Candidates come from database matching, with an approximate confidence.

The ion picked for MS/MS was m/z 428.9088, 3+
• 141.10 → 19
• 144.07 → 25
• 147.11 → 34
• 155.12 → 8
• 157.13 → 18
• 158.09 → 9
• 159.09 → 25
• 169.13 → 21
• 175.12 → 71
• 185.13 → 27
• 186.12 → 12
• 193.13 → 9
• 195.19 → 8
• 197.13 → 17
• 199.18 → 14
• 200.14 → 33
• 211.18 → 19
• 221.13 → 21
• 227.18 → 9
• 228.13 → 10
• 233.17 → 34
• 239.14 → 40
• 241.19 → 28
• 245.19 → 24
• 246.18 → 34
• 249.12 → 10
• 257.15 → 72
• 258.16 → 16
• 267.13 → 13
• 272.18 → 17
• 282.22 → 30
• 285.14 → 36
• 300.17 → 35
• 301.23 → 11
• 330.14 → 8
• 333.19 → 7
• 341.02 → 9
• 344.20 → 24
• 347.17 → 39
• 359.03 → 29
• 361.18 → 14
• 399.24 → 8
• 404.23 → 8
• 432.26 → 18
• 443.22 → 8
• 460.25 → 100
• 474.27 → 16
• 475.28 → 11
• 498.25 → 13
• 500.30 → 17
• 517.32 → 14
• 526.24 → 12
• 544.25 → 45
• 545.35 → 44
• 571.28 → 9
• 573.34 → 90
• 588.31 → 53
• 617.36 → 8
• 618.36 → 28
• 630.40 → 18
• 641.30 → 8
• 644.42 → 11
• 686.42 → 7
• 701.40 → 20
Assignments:
  147.11 y1 +K
  246.18 y2 +V
  432.26 y3 +W
  545.35 y4 +L
  644.42 y5 +V
  186.12 b2 +GK
  544.25 b5 +GWD
  526.24 b5-H2O
  159.09 imm(W)
Hits:
  GKGWDPVLWVK	confident
Modified residues: none
Formula: C63H93N15O14
Theoretical neutral mass: 1283.7026 Da
Error: +1.5 ppm
Explained intensity: 16%
Bond coverage: 7 of 10
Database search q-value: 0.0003
Order not shown by the fragments: G1-K2, G3-D5

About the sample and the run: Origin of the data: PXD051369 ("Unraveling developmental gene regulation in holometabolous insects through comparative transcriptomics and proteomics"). Sample source (organism): Bombyx mori. Experimental condition: material: whole animal; time: pupa, day 3 post-pupation; stage: pupa. The protease used was trypsin. Fragmentation was carried out by HCD, with Orbitrap Exploris 480 as the instrument.